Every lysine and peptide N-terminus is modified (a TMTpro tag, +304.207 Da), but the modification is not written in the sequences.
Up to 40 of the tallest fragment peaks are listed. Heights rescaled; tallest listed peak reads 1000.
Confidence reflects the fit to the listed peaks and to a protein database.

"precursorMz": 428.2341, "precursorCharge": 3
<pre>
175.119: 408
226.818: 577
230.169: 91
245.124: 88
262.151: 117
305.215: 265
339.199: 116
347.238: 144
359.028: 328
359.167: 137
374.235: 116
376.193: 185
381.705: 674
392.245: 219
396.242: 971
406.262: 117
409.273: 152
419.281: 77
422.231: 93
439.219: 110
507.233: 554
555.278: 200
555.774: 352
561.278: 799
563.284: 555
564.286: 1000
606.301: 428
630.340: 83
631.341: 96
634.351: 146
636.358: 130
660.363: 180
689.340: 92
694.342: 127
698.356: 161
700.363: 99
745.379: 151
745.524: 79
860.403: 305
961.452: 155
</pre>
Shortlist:
  TDRVMNSR	99%
Mods: only the fixed ones
Calculated mass: 1281.6784 Da
Precursor mass error: +1.6 ppm
Matched intensity: 37%
Cleavages seen: 7 of 7
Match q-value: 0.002
Observed mass: 1281.680 Da
Order not fixed by the main ion series: none
Labelled peaks: 175.119 y1 | 245.124 y2-NH3 | 262.151 y2 | 305.215 whole tag | 339.199 b3^2 | 359.167 y3-NH3 | 376.193 y3 | 381.705 y6^2 | 406.262 b1 | 422.231 precursor-H2O^3 | 439.219 y7^2 | 507.233 y4 | 606.301 y5 | 660.363 b3-NH3 | 745.379 y6-NH3 | 860.403 y7-NH3

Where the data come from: Proteins were digested with trypsin. Acquisition instrument: Orbitrap Fusion Lumos.